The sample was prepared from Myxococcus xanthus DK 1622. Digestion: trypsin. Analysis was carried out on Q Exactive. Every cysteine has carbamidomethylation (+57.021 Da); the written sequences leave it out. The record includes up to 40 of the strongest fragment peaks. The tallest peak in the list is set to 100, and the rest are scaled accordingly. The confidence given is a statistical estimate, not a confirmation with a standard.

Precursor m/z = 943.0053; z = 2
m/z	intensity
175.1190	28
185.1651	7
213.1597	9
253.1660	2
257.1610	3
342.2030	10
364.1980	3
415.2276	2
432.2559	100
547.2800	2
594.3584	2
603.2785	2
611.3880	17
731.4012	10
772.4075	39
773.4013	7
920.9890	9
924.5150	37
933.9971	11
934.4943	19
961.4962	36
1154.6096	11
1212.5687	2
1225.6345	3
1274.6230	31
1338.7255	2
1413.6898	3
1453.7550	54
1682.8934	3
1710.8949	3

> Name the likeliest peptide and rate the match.
VLELRPTDTEALDGTVR
Posterior probability: 0.99

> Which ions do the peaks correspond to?
y1 (175.1190); y4 (432.2559); y5 (547.2800); y7 (731.4012); y9 (961.4962); y12 (1274.6230); y14++ (772.4075); b2 (213.1597); b3 (342.2030); b5 (611.3880); b8 (924.5150); b10 (1154.6096); b11 (1225.6345); b12 (1338.7255); b13 (1453.7550); b16 (1710.8949); y2-NH3 (257.1610); y4-NH3 (415.2276); y13-NH3 (1413.6898); b5-NH3 (594.3584); a2 (185.1651); a16 (1682.8934); parent-H2O++ (933.9971); parent-NH3++ (934.4943)

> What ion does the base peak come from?
mz=432.2559; ion=y4; description=the last 4 residues (GTVR), charge 1+

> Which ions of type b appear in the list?
b2, b3, b5, b8, b10, b11, b12, b13 and b16.